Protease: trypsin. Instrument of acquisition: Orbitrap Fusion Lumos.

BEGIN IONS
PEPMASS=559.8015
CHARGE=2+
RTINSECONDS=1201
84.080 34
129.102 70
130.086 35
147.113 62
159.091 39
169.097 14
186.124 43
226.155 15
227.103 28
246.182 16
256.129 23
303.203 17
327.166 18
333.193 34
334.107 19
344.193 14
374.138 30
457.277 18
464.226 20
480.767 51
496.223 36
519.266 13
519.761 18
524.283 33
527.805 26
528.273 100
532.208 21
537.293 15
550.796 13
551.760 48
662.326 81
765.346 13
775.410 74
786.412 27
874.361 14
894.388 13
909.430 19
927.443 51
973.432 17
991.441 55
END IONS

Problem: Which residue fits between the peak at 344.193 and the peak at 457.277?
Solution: The spacing of 113.084 matches leucine or isoleucine (L/I), whose residue mass is 113.084.

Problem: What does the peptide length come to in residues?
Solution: It has 9 residues.

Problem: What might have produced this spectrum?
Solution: ASK[Carbamidomethyl]ISNQWK - fairly confident, 90%

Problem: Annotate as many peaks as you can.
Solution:
imm K-NH3: 84.080
y1-H2O: 129.102
y1-NH3: 130.086
y1: 147.113
imm W: 159.091
b3-NH3: 327.166
y2: 333.193
b3: 344.193
b4: 457.277
y7++: 480.767
y8++: 524.283
parent-H2O++: 550.796
y5: 662.326
y6: 775.410
b7: 786.412

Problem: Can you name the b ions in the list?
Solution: b3, b4 and b7.

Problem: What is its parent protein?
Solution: Aminopeptidase (CTM62_00280, A0A2D3L420), residues 160 to 168; number of other genes with the same peptide: 5.